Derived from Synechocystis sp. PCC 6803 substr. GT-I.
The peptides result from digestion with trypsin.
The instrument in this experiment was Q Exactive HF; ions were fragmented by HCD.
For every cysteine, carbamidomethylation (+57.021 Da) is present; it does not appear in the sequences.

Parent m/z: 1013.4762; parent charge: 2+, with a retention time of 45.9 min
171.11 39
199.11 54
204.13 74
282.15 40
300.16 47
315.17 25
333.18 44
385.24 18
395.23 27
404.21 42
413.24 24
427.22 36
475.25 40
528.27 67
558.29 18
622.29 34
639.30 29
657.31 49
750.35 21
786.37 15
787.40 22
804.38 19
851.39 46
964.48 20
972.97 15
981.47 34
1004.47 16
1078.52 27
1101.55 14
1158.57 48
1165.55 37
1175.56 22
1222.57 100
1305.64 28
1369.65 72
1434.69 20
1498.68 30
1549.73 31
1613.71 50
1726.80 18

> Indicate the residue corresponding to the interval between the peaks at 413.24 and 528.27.
Observed difference: 115.03. Matching residue: aspartate (D). Residue mass: 115.03.

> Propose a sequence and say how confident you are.
TPTLDEFGSNLTQM(ox)AAEGK, probability 0.99

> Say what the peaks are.
204.13: y2, 333.18: y3, 404.21: y4, 475.25: y5, 622.29: y6, 750.35: y7, 851.39: y8, 964.48: y9, 1078.52: y10, 1165.55: y11, 1222.57: y12, 1369.65: y13, 1498.68: y14, 1613.71: y15, 1726.80: y16, 199.11: b2, 300.16: b3, 413.24: b4, 528.27: b5, 657.31: b6, 804.38: b7, 1175.56: b11, 315.17: y3-H2O, 558.29: y6-CH4SO, 787.40: y8-CH4SO, 1101.55: y11-CH4SO, 1158.57: y12-CH4SO, 1305.64: y13-CH4SO, 1434.69: y14-CH4SO, 282.15: b3-H2O, 395.23: b4-H2O, 639.30: b6-H2O, 786.37: b7-H2O, 171.11: a2, 385.24: a4, 981.47: precursor-CH4SO++, 1004.47: precursor-H2O++, 427.22: internal PTLD

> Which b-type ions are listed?
b2, b3, b4, b5, b6, b7 and b11.

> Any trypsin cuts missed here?
None were missed.

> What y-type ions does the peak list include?
y2, y3, y4, y5, y6, y7, y8, y9, y10, y11, y12, y13, y14, y15 and y16.